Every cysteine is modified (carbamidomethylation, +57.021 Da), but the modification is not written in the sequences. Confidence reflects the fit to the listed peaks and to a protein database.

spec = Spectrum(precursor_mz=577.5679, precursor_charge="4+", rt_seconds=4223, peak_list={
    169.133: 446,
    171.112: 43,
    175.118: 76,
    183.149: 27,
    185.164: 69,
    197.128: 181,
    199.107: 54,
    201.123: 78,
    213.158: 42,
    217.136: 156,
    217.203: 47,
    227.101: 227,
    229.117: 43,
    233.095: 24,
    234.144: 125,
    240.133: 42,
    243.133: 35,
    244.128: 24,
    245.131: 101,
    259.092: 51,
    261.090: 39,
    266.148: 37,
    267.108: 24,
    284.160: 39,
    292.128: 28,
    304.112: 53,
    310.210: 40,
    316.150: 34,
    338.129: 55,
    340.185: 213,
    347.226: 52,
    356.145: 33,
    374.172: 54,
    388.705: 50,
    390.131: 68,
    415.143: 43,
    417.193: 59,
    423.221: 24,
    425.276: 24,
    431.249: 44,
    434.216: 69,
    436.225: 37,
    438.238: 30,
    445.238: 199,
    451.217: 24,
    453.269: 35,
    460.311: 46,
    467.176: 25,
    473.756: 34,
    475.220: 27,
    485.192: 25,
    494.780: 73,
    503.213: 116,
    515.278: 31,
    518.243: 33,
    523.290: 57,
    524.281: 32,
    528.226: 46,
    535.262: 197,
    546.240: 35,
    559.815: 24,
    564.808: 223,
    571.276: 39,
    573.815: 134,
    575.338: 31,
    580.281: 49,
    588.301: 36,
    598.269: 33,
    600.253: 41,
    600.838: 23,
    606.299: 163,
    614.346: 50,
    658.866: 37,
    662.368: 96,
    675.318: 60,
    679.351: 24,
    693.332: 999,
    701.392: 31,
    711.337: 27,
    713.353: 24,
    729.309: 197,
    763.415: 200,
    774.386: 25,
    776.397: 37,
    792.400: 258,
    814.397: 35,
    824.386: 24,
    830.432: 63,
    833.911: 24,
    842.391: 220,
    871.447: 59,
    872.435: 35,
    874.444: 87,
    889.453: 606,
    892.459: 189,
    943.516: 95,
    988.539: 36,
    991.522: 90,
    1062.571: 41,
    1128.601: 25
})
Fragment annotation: 234.144 y2 +SK; 347.226 y3 +I; 460.311 y4 +L; 575.338 y5 +D; 662.368 y6 +S; 763.415 y7 +T; 892.459 y8 +E; 991.522 y9 +V; 1062.571 y10 +A; 267.108 b2 +HE; 580.281 b5 +KGQ; 776.397 b7 +PV; 388.705 b7++; 494.780 b9++ +LV; 523.290 b10++ +G; 573.815 b11++ +T; 658.866 b13++ +VA; 874.444 y8-H2O; 434.216 b4-H2O; 1128.601 b11-H2O; 564.808 b11-H2O++; 614.346 b12-H2O++; 304.112 int TSD; 310.210 int PVL; 316.150 int SDL; 417.193 int VETS
Top hit: HEKGQPVLVGTVAVETSDLISK
Certainty: 99%
Modifications: none | Precursor error: -2.5 ppm | Intensity explained: 23% | Cleavages seen: 15 of 21 | Protein's organism: Streptococcus mutans

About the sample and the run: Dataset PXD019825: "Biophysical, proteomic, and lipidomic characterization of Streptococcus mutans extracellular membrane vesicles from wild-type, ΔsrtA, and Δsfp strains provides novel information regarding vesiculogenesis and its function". Species of origin: Streptococcus mutans serotype C. The proteins had been digested by trypsin. For these measurements the instrument was Q Exactive HF.